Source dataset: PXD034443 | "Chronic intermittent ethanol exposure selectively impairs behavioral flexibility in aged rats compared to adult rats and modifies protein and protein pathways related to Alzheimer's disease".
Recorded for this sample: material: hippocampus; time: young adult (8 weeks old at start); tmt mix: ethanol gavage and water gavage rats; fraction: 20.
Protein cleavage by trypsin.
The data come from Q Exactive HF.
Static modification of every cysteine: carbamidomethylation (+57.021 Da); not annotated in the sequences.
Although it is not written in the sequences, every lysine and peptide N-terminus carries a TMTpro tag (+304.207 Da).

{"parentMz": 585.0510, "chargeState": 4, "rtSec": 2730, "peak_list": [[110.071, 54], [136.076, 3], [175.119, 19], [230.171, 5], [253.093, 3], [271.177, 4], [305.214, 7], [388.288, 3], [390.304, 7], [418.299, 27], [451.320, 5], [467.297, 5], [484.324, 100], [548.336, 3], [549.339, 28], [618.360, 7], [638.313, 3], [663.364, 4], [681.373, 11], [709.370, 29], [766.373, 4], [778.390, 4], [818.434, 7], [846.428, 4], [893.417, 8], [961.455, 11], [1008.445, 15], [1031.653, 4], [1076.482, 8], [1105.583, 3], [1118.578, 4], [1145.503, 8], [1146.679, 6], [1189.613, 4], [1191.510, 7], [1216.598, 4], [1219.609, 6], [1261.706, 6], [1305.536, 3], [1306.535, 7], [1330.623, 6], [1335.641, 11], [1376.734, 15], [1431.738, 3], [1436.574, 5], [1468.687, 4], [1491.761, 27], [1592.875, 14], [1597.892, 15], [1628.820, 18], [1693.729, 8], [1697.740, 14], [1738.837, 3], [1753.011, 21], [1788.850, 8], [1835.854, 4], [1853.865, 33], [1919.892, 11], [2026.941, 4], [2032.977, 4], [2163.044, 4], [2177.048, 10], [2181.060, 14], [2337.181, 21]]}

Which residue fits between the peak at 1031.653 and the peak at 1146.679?
The observed gap, 115.026, agrees with the residue mass of aspartate (D), 115.027.

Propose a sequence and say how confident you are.
IMCHDDDDKDPVLR
Match probability: 99%

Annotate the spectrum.
Imm-H: 110.07
y1: 175.12
internal HD: 253.09
y2-NH3: 271.18
cleaved tag: 305.21
a1: 390.30
b1: 418.30
y4-NH3: 467.30
y4: 484.32
internal DK: 548.34
b2: 549.34
internal DDK: 663.36
a3: 681.37
b3: 709.37
internal DDDK: 778.39
a4: 818.43
b4: 846.43
b5: 961.46
y6: 1031.65
b6: 1076.48
y7: 1146.68
b7: 1191.51
y8: 1261.71
b8: 1306.54
y9: 1376.73
y10: 1491.76
y11: 1628.82
b9: 1738.84
y12: 1788.85
b10-H2O: 1835.85
b10: 1853.87
y13: 1919.89
b12-NH3: 2032.98
p: 2337.18

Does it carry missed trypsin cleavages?
n = 1; after K9.

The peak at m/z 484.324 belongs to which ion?
The peak at m/z 484.324 is assigned to y4, which represents the last 4 residues (PVLR), charge 1+.

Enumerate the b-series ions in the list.
b1, b2, b3, b4, b5, b6, b7, b8, b9 and b10.